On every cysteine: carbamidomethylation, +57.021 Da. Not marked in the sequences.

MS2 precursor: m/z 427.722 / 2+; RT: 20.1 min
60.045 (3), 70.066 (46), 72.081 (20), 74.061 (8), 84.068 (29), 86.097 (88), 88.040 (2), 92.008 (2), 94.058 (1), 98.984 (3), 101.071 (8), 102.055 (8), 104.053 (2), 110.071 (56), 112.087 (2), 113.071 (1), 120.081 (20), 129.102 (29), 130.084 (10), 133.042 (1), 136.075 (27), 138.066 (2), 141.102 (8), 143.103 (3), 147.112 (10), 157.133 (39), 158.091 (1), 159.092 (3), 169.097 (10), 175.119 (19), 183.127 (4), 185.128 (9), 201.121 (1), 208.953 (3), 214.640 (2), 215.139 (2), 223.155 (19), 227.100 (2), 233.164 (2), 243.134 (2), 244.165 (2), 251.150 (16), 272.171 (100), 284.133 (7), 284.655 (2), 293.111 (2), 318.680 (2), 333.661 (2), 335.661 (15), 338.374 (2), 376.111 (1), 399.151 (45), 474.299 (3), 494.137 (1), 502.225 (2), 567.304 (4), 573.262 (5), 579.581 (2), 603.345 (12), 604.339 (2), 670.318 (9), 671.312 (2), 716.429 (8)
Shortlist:
1) ALPADDPR, 98%
Formula: C36H59N11O13 | Calculated monoisotopic mass: 853.4294 Da | Bond coverage: 5 of 7 | Measured neutral mass: 853.429 Da | Order not shown by the fragments: A1-L2
Marked peaks: 175.12: y(1), 272.17: y(2), 502.23: y(4), 573.26: y(5), 670.32: y(6), 335.66: y(6)²⁺, 185.13: b(2), 158.09: y(1)-NH3, 157.13: a(2), 141.10: PA-CO internal, 169.10: PA internal, 399.15: PADD internal, 70.07: P immonium, 86.10: L/I immonium, 88.04: D immonium, 112.09: R-NH3 immonium

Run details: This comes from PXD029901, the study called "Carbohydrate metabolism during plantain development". The sample under study is from Musa AAB Group. Sample conditions: material: fruit pulp; extract: phenol extraction, ammonium acetate precipitation, tryptic digest. Protease for the digest: trypsin. Run on Q Exactive.